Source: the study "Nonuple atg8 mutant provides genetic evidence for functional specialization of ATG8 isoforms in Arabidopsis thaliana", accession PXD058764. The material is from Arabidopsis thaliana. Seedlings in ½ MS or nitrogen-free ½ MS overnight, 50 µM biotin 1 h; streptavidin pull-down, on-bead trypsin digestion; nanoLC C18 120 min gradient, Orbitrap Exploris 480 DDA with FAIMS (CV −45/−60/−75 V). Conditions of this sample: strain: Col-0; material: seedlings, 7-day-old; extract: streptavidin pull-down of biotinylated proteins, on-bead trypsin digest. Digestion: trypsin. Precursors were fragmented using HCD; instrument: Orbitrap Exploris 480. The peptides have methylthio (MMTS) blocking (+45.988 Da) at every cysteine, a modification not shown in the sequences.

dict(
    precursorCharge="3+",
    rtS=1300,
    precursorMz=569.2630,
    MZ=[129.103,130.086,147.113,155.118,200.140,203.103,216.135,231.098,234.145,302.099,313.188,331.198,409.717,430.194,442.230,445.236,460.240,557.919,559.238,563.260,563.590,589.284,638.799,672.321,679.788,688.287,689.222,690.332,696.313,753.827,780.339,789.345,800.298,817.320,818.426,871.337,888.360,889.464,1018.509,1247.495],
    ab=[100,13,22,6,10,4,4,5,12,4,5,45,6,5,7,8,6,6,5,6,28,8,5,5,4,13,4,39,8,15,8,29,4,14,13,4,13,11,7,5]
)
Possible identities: {"KADDEEEAKTEEPSK": 0.99}
Modified residues: none
Molecular formula: C69H112N18O32
Precursor error: -1.1 ppm
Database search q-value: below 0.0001
Observed mass: 1704.767 Da
Stretches of unproven order: none
Peak labels:
y1-H2O	129.103
y1-NH3	130.086
y1	147.113
b2	200.140
int. TE-CO	203.103
y2-H2O	216.135
int. TE	231.098
y2	234.145
int. ADD	302.099
y3-H2O	313.188
y3	331.198
y7 2+	409.717
b4	430.194
y4-H2O	442.230
y8 2+	445.236
y4	460.240
b5	559.238
precursor-H2O 3+	563.260
precursor-NH3 3+	563.590
y5	589.284
y11 2+	638.799
y6-H2O	672.321
b12-NH3 2+	679.788
b6	688.287
y6	690.332
y12 2+	696.313
y13 2+	753.827
b14 2+	780.339
y14 2+	789.345
b7-NH3	800.298
b7	817.320
y7	818.426
b8-NH3	871.337
b8	888.360
y8	889.464
y9	1018.509